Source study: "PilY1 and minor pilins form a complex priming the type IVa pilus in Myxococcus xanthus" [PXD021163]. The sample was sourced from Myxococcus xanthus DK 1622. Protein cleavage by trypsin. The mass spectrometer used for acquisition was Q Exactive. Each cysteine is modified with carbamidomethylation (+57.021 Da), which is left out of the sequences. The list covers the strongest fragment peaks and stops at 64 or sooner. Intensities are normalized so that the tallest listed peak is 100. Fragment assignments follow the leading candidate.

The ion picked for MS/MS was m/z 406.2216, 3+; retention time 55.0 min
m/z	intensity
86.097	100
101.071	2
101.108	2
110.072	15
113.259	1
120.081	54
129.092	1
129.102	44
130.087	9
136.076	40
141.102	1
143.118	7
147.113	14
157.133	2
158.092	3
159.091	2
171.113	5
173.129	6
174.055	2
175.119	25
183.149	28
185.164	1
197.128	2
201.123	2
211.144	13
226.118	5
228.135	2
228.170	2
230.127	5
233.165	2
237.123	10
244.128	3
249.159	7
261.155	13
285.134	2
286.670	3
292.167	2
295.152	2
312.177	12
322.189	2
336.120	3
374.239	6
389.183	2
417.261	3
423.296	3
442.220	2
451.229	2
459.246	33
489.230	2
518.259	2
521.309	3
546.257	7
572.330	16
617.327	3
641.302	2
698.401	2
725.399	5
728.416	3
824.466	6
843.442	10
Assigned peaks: 175.119 [y1 +R] | 312.177 [y2 +H] | 459.246 [y3 +F] | 230.127 [y3²⁺] | 572.330 [y4 +I] | 286.670 [y4²⁺] | 728.416 [y6 +GV] | 843.442 [y7 +D] | 211.144 [b2 +PL] | 489.230 [b4 +YD] | 546.257 [b5 +G] | 158.092 [y1-NH3] | 295.152 [y2-NH3] | 442.220 [y3-NH3] | 183.149 [a2] | 518.259 [a5] | 285.134 [internal FH] | 336.120 [internal YDG] | 86.097 [immonium L/I] | 110.072 [immonium H] | 120.081 [immonium F] | 136.076 [immonium Y]
Assignment: PLYDGVIFHR
Confidence in the match: almost certain
Elemental formula: C58H85N15O14
Monoisotopic mass: 1215.6400 Da
Bonds covered: 8 of 9
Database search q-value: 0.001
Neutral mass: 1215.643 Da
Order not fixed by the main ion series: P1-L2